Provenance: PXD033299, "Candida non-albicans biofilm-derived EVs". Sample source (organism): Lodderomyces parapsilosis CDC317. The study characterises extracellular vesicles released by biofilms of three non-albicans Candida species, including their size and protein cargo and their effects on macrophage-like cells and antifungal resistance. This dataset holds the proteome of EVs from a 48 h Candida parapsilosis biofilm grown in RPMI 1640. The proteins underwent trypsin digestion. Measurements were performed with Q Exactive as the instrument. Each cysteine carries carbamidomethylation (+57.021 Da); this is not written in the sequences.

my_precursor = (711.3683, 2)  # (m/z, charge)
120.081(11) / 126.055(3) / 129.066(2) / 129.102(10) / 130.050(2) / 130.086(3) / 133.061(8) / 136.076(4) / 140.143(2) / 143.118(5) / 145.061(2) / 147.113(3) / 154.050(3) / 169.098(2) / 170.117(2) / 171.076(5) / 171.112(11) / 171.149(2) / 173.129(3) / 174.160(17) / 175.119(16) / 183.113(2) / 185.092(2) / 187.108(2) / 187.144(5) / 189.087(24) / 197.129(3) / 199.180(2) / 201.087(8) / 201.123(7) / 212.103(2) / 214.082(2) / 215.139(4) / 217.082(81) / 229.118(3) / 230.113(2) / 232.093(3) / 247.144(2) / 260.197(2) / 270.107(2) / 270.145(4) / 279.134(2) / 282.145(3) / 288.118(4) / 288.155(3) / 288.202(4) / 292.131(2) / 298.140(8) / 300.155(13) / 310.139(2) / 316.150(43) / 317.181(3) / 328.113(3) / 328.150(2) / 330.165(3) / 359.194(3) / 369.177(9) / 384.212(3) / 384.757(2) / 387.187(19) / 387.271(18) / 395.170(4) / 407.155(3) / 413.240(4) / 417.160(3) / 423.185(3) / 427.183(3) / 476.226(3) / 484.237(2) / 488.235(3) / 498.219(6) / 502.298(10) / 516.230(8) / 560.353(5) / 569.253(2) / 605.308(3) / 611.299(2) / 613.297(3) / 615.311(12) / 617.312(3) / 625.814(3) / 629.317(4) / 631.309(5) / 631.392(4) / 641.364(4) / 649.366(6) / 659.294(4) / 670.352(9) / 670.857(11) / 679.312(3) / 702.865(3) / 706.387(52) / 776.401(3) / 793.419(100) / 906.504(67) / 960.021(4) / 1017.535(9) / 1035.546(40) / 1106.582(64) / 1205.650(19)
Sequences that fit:
1. SEVAELSGFDVIR (0.99)
Modifications: none
Formula: C62H100N16O22
Monoisotopic mass: 1420.7198 Da
Precursor mass error: +1.6 ppm
Share of listed intensity explained: 76%
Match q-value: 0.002
Taxon: Candida parapsilosis
Precursor neutral mass: 1420.722 Da
Peak labels: 120.081 (imm F); 143.118 (int VA-CO); 145.061 (int SG); 171.112 (int VA); 173.129 (int LS-CO); 175.119 (y_1); 183.113 (int LS-H2O); 189.087 (a_2); 201.087 (int AE); 201.123 (int LS); 217.082 (b_2); 229.118 (int EV); 282.145 (int EVA-H2O); 288.155 (a_3); 288.202 (y_2); 292.131 (int SGF); 298.140 (b_3-H2O); 300.155 (int EVA); 316.150 (b_3); 330.165 (int ELS); 359.194 (a_4); 369.177 (b_4-H2O); 387.187 (b_4); 387.271 (y_3); 407.155 (int SGFD); 413.240 (int VAEL); 488.235 (a_5); 498.219 (b_5-H2O); 502.298 (y_4); 516.230 (b_5); 611.299 (b_6-H2O); 629.317 (b_6); 649.366 (y_5); 706.387 (y_6); 793.419 (y_7); 906.504 (y_8); 1017.535 (y_9-H2O); 1035.546 (y_9); 1106.582 (y_10); 1205.650 (y_11)